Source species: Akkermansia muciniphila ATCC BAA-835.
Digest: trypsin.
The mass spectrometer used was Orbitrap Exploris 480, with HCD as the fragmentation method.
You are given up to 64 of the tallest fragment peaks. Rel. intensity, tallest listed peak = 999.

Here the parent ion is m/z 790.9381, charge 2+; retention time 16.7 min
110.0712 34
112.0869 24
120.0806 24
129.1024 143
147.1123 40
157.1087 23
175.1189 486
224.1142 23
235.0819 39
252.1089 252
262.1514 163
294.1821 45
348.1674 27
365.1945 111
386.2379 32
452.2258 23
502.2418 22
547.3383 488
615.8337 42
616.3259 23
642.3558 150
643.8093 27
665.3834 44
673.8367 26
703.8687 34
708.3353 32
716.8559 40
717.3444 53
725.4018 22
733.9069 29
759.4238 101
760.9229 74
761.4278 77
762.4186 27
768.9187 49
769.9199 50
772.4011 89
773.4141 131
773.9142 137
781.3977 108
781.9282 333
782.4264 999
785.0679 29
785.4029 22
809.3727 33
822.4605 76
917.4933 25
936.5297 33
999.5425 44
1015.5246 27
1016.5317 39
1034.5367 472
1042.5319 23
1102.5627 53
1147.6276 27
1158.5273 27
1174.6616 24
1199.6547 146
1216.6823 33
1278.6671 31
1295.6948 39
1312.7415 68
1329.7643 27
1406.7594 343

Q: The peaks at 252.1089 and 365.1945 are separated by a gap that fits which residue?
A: A gap of 113.0856 fits leucine or isoleucine (L/I), residue mass 113.0841.

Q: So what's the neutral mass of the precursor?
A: Taking the proton mass 1.00728 off the m/z and then multiplying by 2 gives 1579.862 Da.

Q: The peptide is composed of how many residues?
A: A total of 13 residues.

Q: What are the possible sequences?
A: NHISLTRPDLMKR (99%)

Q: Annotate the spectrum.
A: 110.0712 [immonium H] | 112.0869 [immonium R-NH3] | 157.1087 [y1-H2O+] | 175.1189 [y1+] | 224.1142 [a2+] | 235.0819 [b2-NH3+] | 252.1089 [b2+] | 348.1674 [b3-NH3+] | 365.1945 [b3+] | 452.2258 [b4+] | 547.3383 [y4+] | 665.3834 [y11++] | 725.4018 [y12-NH3++] | 733.9069 [y12++] | 759.4238 [y6+] | 781.9282 [prec-H2O++] | 782.4264 [prec-NH3++] | 822.4605 [b7+] | 999.5425 [y8-NH3+] | 1016.5317 [b9-H2O+] | 1034.5367 [b9+] | 1147.6276 [b10+] | 1199.6547 [y10-NH3+] | 1216.6823 [y10+] | 1278.6671 [b11+] | 1312.7415 [y11-NH3+] | 1329.7643 [y11+] | 1406.7594 [b12+]